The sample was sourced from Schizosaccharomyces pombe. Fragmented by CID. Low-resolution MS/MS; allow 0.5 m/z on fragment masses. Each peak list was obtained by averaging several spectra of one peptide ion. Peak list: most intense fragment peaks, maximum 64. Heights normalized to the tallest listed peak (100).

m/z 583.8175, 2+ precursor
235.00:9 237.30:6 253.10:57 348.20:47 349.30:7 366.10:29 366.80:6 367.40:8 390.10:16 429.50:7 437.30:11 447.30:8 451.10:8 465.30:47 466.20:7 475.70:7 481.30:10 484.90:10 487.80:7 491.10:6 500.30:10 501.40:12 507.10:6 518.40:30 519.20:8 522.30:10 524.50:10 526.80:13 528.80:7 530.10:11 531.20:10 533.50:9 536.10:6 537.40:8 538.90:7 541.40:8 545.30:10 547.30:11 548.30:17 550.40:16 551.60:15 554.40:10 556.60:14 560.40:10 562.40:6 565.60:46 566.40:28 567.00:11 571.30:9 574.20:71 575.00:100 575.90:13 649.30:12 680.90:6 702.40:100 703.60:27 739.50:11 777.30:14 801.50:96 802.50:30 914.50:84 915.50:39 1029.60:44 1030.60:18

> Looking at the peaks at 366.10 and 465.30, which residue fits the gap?
Here the gap is 99.20, a match for valine (V) with its residue mass of 99.07.

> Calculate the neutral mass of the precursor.
The calculation (m/z − 1.00728) × 2 returns 1165.620 Da.

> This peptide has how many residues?
10 residues in total.

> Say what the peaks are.
390.10 y3 +SQR, 518.40 y4 +Q, 702.40 y6 +LA, 801.50 y7 +V, 914.50 y8 +I, 1029.60 y9 +D, 253.10 b2 +HD, 366.10 b3 +I, 465.30 b4 +V, 649.30 b6 +LA, 777.30 b7 +Q, 500.30 y4-H2O, 571.30 y5-H2O, 235.00 b2-H2O, 348.20 b3-H2O, 447.30 b4-H2O, 560.40 b5-H2O, 437.30 a4, 575.00 parent-H2O 2+, 466.20 b4 13C, 703.60 y6 13C, 802.50 y7 13C, 915.50 y8 13C, 1030.60 y9 13C

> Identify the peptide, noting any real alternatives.
* HDIVLAQSQR, high

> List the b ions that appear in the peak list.
b2, b3, b4, b6 and b7.

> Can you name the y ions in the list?
y3, y4, y6, y7, y8 and y9.

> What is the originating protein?
Putative lipoate-protein ligase A (aim22, O13629), residues 142 to 151.

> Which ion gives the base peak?
The annotation at m/z 702.40 is y6, which stands for the last 6 residues (LAQSQR), charge 1+.